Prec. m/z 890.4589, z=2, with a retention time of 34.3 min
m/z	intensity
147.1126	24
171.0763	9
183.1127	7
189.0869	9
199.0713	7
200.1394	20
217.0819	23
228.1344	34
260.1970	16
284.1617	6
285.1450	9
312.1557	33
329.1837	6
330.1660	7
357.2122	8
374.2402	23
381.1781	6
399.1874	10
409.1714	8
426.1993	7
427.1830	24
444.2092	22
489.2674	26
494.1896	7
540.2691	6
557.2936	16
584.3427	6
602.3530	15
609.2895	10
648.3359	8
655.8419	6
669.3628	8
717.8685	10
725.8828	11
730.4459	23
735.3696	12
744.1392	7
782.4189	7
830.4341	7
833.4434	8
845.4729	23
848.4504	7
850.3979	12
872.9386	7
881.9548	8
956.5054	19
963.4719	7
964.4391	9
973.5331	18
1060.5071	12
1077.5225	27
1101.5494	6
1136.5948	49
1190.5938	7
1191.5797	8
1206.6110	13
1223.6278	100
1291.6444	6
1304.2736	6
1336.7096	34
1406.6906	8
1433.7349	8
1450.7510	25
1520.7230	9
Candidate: N(deam)TLNLSYQDKIDNIK (likely)
Measured neutral mass: 1778.903 Da
Annotated peaks: y1 at 147.1126, a2 at 189.0869, b2-H2O at 199.0713, int LN-CO at 200.1394, b2 at 217.0819, int LN at 228.1344, y2 at 260.1970, b3-H2O at 312.1557, int TLN at 329.1837, b3 at 330.1660, y3-NH3 at 357.2122, y3 at 374.2402, b4-H2O at 426.1993, b4-NH3 at 427.1830, b4 at 444.2092, y4 at 489.2674, int SYQD at 494.1896, b5-NH3 at 540.2691, b5 at 557.2936, y5-H2O at 584.3427, y5 at 602.3530, y12++ at 725.8828, y6 at 730.4459, y13++ at 782.4189, y7 at 845.4729, precursor-NH3++ at 881.9548, y8-NH3 at 956.5054, y8 at 973.5331, y9 at 1136.5948, y10-NH3 at 1206.6110, y10 at 1223.6278, b11 at 1291.6444, y11 at 1336.7096, b12 at 1406.6906, y12-NH3 at 1433.7349, y12 at 1450.7510, b13 at 1520.7230

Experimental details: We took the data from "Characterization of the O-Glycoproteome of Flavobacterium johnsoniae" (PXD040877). Organism(s): Flavobacterium johnsoniae UW101. Recorded for this sample: strain: UW101; extract: SDS-PAGE gel bands, trypsin digest. Proteins were cut into peptides with trypsin. Which instrument? Orbitrap Fusion Lumos.